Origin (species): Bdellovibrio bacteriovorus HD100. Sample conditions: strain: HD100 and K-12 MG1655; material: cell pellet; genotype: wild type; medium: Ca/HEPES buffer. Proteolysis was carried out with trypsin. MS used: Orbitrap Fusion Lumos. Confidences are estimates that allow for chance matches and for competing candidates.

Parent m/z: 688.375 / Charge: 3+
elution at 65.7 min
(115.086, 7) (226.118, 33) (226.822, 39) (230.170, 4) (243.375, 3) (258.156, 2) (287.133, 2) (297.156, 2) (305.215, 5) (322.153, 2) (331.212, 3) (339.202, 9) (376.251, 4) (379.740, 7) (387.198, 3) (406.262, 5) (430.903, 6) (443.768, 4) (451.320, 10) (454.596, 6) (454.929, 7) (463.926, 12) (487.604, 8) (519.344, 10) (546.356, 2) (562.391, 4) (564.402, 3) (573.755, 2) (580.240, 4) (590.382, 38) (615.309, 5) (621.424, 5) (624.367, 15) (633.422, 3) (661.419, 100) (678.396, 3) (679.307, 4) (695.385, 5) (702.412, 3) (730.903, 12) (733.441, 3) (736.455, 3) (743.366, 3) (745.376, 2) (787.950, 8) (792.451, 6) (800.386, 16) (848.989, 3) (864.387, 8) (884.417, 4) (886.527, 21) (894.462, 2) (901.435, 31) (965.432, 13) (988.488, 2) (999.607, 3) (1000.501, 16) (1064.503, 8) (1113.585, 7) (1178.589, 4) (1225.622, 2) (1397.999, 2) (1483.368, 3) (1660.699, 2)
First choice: [TMTpro]-TLAAPQLVTGQVEEM[Oxidation]R (confidence 0.99)
PTMs: a TMTpro tag on the N-terminus and oxidation on M15
Formula: C82[13C]7H152N22[15N]2O29S
Theoretical neutral mass: 2062.1053 Da
Explained intensity: 57%
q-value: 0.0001
Protein's organism: Bdellovibrio bacteriovorus
Fragment assignments:
ion	m/z
y2-64	258.156
int TGQ	287.133
int APQ	297.156
intact tag	305.215
y2	322.153
int PQL	339.202
y3-64	387.198
b1	406.262
b2	519.344
a3	562.391
y4	580.240
b3	590.382
y5-64	615.309
a4	633.422
b4	661.419
y5	679.307
y6-64	743.366
y7-64	800.386
y7	864.387
b6	886.527
y8-64	901.435
y8	965.432
b7	999.607
y9-64	1000.501
y9	1064.503
y10-64	1113.585